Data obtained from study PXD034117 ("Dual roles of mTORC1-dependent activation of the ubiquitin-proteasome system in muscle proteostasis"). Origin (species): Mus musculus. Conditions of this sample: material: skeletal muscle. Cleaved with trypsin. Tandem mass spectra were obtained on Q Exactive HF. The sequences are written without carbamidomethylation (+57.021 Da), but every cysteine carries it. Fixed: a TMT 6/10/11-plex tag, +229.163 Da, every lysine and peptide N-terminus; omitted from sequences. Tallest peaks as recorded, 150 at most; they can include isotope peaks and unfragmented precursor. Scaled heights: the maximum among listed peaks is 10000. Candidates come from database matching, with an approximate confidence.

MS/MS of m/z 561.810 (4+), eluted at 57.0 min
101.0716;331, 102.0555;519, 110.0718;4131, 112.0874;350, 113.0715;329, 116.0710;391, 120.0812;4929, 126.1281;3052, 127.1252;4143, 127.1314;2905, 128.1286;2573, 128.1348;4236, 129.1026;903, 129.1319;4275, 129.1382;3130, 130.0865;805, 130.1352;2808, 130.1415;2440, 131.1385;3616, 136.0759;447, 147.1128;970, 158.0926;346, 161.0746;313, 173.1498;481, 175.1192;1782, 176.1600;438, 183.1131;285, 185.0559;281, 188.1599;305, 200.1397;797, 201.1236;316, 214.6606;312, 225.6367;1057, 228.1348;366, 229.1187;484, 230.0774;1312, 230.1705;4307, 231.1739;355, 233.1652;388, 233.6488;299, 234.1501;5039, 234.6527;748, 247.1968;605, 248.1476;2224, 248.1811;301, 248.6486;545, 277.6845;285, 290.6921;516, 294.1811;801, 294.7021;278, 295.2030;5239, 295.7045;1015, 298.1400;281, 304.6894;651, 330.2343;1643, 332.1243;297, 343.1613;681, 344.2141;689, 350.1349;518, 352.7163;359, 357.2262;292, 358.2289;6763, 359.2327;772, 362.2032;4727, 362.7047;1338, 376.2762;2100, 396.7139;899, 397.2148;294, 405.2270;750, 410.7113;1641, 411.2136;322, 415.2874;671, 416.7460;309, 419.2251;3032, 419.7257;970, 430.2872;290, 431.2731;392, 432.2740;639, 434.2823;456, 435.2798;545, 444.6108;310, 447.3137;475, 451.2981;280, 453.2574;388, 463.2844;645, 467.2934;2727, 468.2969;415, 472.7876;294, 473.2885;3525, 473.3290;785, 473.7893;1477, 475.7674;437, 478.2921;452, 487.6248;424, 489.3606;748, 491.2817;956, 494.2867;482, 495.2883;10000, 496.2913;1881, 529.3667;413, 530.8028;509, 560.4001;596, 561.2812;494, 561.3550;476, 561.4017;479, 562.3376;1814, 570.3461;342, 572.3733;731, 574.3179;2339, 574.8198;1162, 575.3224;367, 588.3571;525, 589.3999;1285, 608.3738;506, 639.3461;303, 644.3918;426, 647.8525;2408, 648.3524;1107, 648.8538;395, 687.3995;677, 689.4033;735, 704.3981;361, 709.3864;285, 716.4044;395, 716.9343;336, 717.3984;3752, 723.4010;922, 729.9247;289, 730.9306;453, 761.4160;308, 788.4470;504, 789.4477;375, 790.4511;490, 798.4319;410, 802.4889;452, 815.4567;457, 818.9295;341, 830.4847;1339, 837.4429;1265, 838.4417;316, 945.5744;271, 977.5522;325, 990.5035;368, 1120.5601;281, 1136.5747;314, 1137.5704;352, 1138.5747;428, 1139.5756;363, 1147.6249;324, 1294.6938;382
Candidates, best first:
#1 QHIDNLFSDLQDGKR: 99%
Modifications: only the fixed ones
Molecular formula: C92[13C]8H160N26[15N]2O30
Bond coverage: 13 of 14
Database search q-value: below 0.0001
From protein: Dystrophin (Dmd, P11531)
Position in protein: 35-49
Protein's organism: Mus musculus
Measured neutral mass: 2243.211 Da
Residues whose order the peaks leave open: G13-K14
Peak identities: 175.12: y1 +R, 589.40: y3 +GK, 295.20: y3²⁺, 352.72: y4²⁺ +D, 416.75: y5²⁺ +Q, 945.57: y6 +L, 473.29: y6²⁺, 530.80: y7²⁺ +D, 1147.62: y8 +S, 574.32: y8²⁺, 1294.69: y9 +F, 647.85: y9²⁺, 704.40: y10²⁺ +L, 761.42: y11²⁺ +N, 818.93: y12²⁺ +D, 358.23: b1 +Q, 495.29: b2 +H, 248.15: b2²⁺, 608.37: b3 +I, 304.69: b3²⁺, 723.40: b4 +D, 362.20: b4²⁺, 837.44: b5 +N, 419.23: b5²⁺, 475.77: b6²⁺ +L, 158.09: y1-NH3, 572.37: y3-NH3, 687.40: y4-NH3, 815.46: y5-NH3, 410.71: b5-NH3²⁺, 330.23: a1, 467.29: a2, 200.14: internal NL-CO, 201.12: internal ID-CO, 228.13: internal NL, 229.12: internal ID, 230.08: internal DN, 332.12: internal FSD-H2O, 343.16: internal IDN, 350.13: internal FSD, 415.29: internal GK, 101.07: Imm-Q, 110.07: Imm-H, 112.09: Imm-R-NH3, 120.08: Imm-F, 230.17: intact tag, 126.13: reporter, 127.13: reporter, 127.13: reporter, 128.13: reporter, 128.13: reporter, 129.13: reporter, 129.14: reporter, 130.14: reporter, 130.14: reporter, 131.14: reporter, 231.17: intact tag M+1, 248.65: b2²⁺ M+1, 295.70: y3²⁺ M+1, 359.23: b1 M+1, 362.70: b4²⁺ M+1, 411.21: b5-NH3²⁺ M+1, 419.73: b5²⁺ M+1, 468.30: a2 M+1, 473.79: y6²⁺ M+1, 496.29: b2 M+1, 574.82: y8²⁺ M+1, 575.32: y8²⁺ M+2, 648.35: y9²⁺ M+1, 648.85: y9²⁺ M+2, 838.44: b5 M+1